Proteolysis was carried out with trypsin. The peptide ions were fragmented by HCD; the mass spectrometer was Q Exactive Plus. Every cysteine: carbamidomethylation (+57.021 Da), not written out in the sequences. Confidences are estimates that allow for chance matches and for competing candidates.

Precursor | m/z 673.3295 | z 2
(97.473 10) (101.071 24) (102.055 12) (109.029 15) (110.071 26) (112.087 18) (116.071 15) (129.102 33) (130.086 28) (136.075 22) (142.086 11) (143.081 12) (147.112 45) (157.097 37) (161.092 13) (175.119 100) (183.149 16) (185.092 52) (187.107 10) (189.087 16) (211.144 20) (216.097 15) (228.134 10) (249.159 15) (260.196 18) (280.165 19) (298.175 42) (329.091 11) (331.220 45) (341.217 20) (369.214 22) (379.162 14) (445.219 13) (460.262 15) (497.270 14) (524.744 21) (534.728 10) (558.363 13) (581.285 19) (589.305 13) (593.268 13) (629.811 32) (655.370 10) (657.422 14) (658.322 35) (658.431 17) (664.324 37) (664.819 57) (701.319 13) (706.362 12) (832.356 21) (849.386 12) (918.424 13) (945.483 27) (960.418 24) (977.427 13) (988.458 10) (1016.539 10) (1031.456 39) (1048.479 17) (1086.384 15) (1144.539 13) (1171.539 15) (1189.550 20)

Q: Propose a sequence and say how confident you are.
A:
- SPLAQMEEERR - secure, 99%

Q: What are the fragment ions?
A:
175.119 → y(1)
331.220 → y(2)
460.262 → y(3)
589.305 → y(4)
849.386 → y(6)
1048.479 → y(8)
524.744 → y(8)++
581.285 → y(9)++
629.811 → y(10)++
185.092 → b(2)
298.175 → b(3)
369.214 → b(4)
497.270 → b(5)
1171.539 → b(10)
701.319 → y(5)-NH3
832.356 → y(6)-NH3
960.418 → y(7)-NH3
1031.456 → y(8)-NH3
1144.539 → y(9)-NH3
280.165 → b(3)-H2O
157.097 → a(2)
341.217 → a(4)
664.324 → prec-H2O++
664.819 → prec-NH3++
183.149 → int PL-CO
211.144 → int PL
101.071 → immonium Q
102.055 → immonium E
112.087 → immonium R-NH3

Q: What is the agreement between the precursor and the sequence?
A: Expected m/z 673.3301; deviation -0.9 ppm.

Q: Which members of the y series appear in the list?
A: y1, y2, y3, y4, y6, y8, y9 and y10.